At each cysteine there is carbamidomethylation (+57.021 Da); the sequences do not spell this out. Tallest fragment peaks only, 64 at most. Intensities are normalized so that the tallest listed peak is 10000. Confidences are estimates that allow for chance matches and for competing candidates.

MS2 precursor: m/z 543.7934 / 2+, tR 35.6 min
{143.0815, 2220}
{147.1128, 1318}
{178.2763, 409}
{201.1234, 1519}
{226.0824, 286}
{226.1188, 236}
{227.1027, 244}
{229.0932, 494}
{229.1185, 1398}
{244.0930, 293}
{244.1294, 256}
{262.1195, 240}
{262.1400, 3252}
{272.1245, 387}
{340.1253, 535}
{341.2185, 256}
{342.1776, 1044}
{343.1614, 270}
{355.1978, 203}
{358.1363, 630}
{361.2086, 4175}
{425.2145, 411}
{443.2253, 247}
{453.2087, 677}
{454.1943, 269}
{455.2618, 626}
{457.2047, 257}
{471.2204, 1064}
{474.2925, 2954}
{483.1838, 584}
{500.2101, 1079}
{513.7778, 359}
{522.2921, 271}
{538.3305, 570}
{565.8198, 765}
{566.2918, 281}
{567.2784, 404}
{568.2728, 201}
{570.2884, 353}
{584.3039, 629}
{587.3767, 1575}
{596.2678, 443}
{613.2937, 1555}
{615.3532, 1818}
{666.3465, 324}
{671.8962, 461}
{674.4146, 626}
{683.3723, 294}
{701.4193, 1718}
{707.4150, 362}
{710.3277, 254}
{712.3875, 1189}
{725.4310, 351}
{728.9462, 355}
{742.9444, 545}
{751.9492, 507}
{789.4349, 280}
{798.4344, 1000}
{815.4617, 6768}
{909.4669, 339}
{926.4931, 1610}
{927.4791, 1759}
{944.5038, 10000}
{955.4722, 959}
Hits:
#1 (carb)-VENNLIVDK 80%
Observed mass: 1085.572 Da
Ions assigned: 147.1128 is y1 | 262.1400 is y2 | 361.2086 is y3 | 474.2925 is y4 | 587.3767 is y5 | 701.4193 is y6 | 815.4617 is y7 | 944.5038 is y8 | 143.0815 is b1 | 272.1245 is b2 | 500.2101 is b4 | 613.2937 is b5 | 798.4344 is y7-NH3 | 926.4931 is y8-H2O | 927.4791 is y8-NH3 | 483.1838 is b4-NH3 | 596.2678 is b5-NH3 | 244.1294 is a2 | 226.0824 is EN-H2O internal | 229.0932 is NN internal | 244.0930 is EN internal | 340.1253 is ENN-H2O internal | 341.2185 is NLI internal | 342.1776 is NNL internal | 358.1363 is ENN internal | 455.2618 is NNLI internal | 471.2204 is ENNL internal

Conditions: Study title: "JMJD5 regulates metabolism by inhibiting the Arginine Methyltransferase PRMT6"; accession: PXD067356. Species in the dataset: Homo sapiens and Mus musculus. PAC digest on HILIC beads (KingFisher) with trypsin; nanoLC on 25 cm Aurora C18 column, 70 min gradient; Orbitrap Fusion Lumos, DIA mode (45 windows). The sample: genotype: JMJD5 wild type. Proteolysis was carried out with trypsin. Data were collected with HCD fragmentation on Orbitrap Fusion Lumos.